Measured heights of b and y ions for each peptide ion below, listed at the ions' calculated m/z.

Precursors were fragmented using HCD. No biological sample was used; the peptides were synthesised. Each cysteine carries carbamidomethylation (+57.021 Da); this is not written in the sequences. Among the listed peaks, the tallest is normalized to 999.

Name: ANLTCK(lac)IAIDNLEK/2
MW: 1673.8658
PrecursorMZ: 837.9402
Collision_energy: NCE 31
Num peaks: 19
147.113 458 y1+
186.087 999 b2+
299.171 259 b3+
389.239 61 y3+
400.219 136 b4+
503.282 212 y4+
560.250 11 b5+
618.309 546 y5+
638.334 39 y10++
643.824 37 b11++
731.393 415 y6+
802.430 854 y7+
873.450 62 b7+
915.515 526 y8+
1115.631 107 y9+
1275.661 16 y10+
1376.709 22 y11+
1489.793 6 y12+
1528.768 22 b13+

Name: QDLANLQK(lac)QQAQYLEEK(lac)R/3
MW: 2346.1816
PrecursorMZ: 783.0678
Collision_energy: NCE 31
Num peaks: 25
175.119 69 y1+
244.093 10 b2+
357.177 34 b3+
373.706 8 y5++
375.235 15 y2+
504.278 36 y3+
519.267 7 y7++
542.257 8 b5+
556.291 3 b9++
618.815 6 y9++
633.320 45 y4+
655.341 22 b6+
655.839 17 b11++
746.404 47 y5+
782.902 49 y11++
783.400 999 b7+
857.942 3 b14++
909.468 45 y6+
983.516 5 b8+
1037.526 43 y7+
1108.563 34 y8+
1111.574 1 b9+
1236.622 16 y9+
1239.633 3 b10+
1564.797 3 y11+

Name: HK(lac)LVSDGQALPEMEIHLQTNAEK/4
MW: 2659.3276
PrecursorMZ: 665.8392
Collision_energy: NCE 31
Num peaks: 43
147.113 241 y1+
231.121 6 y4++
275.671 12 b4++
276.155 103 y2+
314.166 5 y8+++
319.187 20 b5++
338.182 135 b2+
347.193 51 y3+
376.701 40 b6++
405.211 120 b7++
451.266 89 b3+
461.235 107 y4+
469.241 143 b8++
470.746 73 y8++
504.759 220 b9++
513.921 239 y13+++
527.288 54 y9++
550.335 357 b4+
551.615 62 y14+++
562.283 101 y5+
591.809 42 y10++
637.367 172 b5+
657.330 865 y11++
675.330 36 y18+++
690.342 106 y6+
721.851 37 y12++
752.394 208 b6+
770.377 999 y13++
803.426 169 y7+
809.415 58 b7+
826.919 69 y14++
862.438 20 y15++
926.467 4 y16++
937.474 192 b8+
940.485 190 y8+
1008.511 313 b9+
1012.491 5 y18++
1053.569 47 y9+
1100.557 18 b19++
1121.595 12 b10+
1182.611 57 y10+
1313.652 32 y11+
1442.694 3 y12+

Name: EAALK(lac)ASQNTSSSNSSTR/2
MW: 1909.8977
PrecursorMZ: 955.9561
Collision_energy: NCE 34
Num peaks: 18
175.119 999 y1+
201.087 321 b2+
272.124 859 b3+
276.167 96 y2+
363.199 197 y3+
385.208 93 b4+
450.231 142 y4+
493.251 83 b9++
564.274 165 y5+
651.306 110 y6+
738.338 234 y7+
825.370 473 y8+
926.417 421 y9+
1040.460 421 y10+
1168.519 158 y11+
1255.551 693 y12+
1326.588 840 y13+
1526.704 162 y14+

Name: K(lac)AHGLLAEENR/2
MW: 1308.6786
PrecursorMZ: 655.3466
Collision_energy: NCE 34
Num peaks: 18
175.119 415 y1+
272.160 97 b2+
289.162 218 y2+
290.166 82 b5++
409.219 270 b3+
418.204 112 y3+
466.241 125 b4+
511.269 72 b9++
519.770 805 y9++
555.289 154 y10++
579.325 111 b5+
618.284 173 y5+
692.409 71 b6+
731.368 402 y6+
844.452 261 y7+
901.474 999 y8+
1038.533 351 y9+
1109.570 102 y10+

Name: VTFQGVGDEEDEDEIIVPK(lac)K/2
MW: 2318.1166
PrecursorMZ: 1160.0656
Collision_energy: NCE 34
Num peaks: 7
147.113 61 y1+
201.123 80 b2+
347.229 171 y2+
444.282 999 y3+
533.272 39 b5+
543.350 170 y4+
656.434 29 y5+

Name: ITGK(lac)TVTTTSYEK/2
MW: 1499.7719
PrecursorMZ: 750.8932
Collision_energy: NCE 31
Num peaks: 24
147.113 119 y1+
215.139 428 b2+
272.160 15 b3+
276.155 114 y2+
415.201 10 y7++
439.219 146 y3+
472.277 175 b4+
526.251 149 y4+
573.324 28 b5+
615.317 66 y10++
627.298 191 y5+
643.827 15 y11++
672.393 29 b6+
677.840 3 b12++
694.351 26 y12++
728.346 256 y6+
773.440 4 b7+
829.394 739 y7+
928.462 498 y8+
1029.510 999 y9+
1225.631 2 b11+
1229.626 96 y10+
1286.647 453 y11+
1387.695 140 y12+

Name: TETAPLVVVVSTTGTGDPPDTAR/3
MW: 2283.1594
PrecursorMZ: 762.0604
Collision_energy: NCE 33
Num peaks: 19
175.119 215 y1+
231.098 173 b2+
246.156 25 y2+
328.672 114 y6++
332.145 75 b3+
347.204 88 y3+
403.182 35 b4+
462.231 28 y4+
559.283 76 y5+
613.319 25 b6+
656.336 999 y6+
712.388 51 b7+
771.363 23 y7+
811.456 58 b8+
828.385 75 y8+
929.432 52 y9+
986.454 136 y10+
1087.501 52 y11+
1275.581 41 y13+

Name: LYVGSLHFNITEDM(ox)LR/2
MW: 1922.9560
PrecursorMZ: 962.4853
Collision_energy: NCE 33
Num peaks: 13
175.119 559 y1+
277.155 999 b2+
376.223 95 b3+
435.238 174 y3+
646.309 256 y10++
770.420 148 b7+
780.356 306 y6+
893.440 114 y7+
1007.483 268 y8+
1031.531 216 b9+
1154.551 381 y9+
1291.610 281 y10+
1489.732 101 b13+

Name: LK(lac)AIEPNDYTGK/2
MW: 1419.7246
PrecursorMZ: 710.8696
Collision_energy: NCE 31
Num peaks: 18
147.113 127 y1+
204.134 55 y2+
305.182 148 y3+
314.207 999 b2+
385.245 778 b3+
468.245 121 y4+
477.251 39 b8++
498.329 75 b4+
554.269 2 y10++
583.272 64 y5+
627.371 58 b5+
654.328 42 y11++
697.315 30 y6+
794.368 947 y7+
923.411 343 y8+
1036.495 375 y9+
1107.532 835 y10+
1116.557 31 b9+

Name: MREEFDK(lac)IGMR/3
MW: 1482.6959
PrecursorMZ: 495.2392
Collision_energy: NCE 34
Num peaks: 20
175.119 320 y1+
182.094 7 y3++
209.099 6 b3++
238.636 11 y4++
288.149 47 b2+
306.159 55 y2+
338.694 12 y5++
347.155 13 b5++
363.181 999 y3+
417.191 37 b3+
476.265 590 y4+
504.726 12 b7++
546.234 235 b4+
676.381 149 y5+
676.835 10 y10++
693.302 87 b5+
791.408 75 y6+
808.329 485 b6+
938.476 9 y7+
1008.445 187 b7+